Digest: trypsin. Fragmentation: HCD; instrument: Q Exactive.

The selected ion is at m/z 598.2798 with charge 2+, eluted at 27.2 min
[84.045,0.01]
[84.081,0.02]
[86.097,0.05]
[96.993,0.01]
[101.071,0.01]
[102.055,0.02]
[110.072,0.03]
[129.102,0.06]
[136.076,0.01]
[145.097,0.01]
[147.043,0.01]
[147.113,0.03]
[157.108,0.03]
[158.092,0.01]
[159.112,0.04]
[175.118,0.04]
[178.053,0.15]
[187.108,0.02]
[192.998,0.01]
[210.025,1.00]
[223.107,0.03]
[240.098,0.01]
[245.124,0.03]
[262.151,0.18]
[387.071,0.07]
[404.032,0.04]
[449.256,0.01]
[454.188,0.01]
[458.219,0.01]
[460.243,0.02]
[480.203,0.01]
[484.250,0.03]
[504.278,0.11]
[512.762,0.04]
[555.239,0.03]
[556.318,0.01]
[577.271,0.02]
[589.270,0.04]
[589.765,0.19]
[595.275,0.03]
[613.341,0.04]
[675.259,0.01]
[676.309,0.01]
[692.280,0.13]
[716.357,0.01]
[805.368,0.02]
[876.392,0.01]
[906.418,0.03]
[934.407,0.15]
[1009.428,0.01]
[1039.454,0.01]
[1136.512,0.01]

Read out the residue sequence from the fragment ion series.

For the precursor at m/z 598.2798 in charge state 2+, the neutral mass is 1194.545 Da.

y series, reading in from the C-terminus, initial value water plus a proton (19.018):
y1 175.118: +156.100 = R
y2 262.151: +87.033 = S
y4 504.278: +242.127 = possibly E + L/I, or K + N (order not shown)
y6 716.357: +212.079 = possibly D + P (order not shown)
y7 876.392: +160.035 = C(+57.02)
y8 1039.454: +163.062 = Y
Step from the final y ion to the whole peptide (MH+): 156.10 = R

b series | from N-terminus | start H+ (1.007):
b? 480.203: +479.196 = a gap, left open
b? 692.280: +212.077 = possibly D + P (order not shown)
b? 805.368: +113.088 = L/I
b? 934.407: +129.039 = E
What remains between the final b ion and the whole peptide (MH+, less water)? 243.13 = possibly D + K, or R + S (order not shown)

Putting the steps together: RYC(cam)[gap 212.077]LESR. This is not a full sequence. Leu and Ile weigh the same, so both are written L.

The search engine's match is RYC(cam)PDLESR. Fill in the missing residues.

PD weighs 212.080, for the gap of 212.077.
The peptide's calculated mass is 1194.545 Da.

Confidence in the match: firm, 99%
Ion assignments: 589.765 -> prec-NH3++ | 262.151 -> y2 | 934.407 -> b7 | 692.280 -> b5 | 504.278 -> y4 | 86.097 -> immonium L/I | 175.118 -> y1 | 589.270 -> prec-H2O++ | 245.124 -> y2-NH3 | 906.418 -> a7 | 157.108 -> y1-H2O | 102.055 -> immonium E | 805.368 -> b6 | 480.203 -> b3 | 1039.454 -> y8 | 158.092 -> y1-NH3 | 84.045 -> immonium E-H2O | 136.076 -> immonium Y | 876.392 -> y7 | 716.357 -> y6 | 675.259 -> b5-NH3